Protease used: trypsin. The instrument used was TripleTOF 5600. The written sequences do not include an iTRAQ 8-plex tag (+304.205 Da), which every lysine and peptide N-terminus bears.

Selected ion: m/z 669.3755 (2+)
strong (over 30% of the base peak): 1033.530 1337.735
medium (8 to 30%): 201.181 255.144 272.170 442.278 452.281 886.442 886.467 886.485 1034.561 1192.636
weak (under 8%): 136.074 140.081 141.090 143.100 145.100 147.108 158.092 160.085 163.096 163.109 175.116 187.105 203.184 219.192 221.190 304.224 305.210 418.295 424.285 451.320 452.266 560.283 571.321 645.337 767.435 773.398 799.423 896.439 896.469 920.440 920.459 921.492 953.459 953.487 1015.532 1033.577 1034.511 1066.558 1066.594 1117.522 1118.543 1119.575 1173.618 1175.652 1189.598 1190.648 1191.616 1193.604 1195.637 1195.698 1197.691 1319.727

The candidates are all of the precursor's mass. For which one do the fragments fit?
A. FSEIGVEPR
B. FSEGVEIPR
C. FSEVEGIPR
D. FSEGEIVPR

Candidate C: FSEVEGIPR. How many b and y ions does each candidate match? 6 for A, 7 for B, 11 for C and 6 for D.

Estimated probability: 90%
Labelled peaks: {"175.116": "y1", "272.170": "y2", "442.278": "y4", "571.321": "y5", "799.423": "y7", "886.467": "y8", "452.281": "b1", "767.435": "b4", "896.469": "b5", "953.487": "b6", "1066.558": "b7", "158.092": "y1-NH3", "255.144": "y2-NH3", "424.285": "a1", "1337.735": "parent", "305.210": "intact tag"}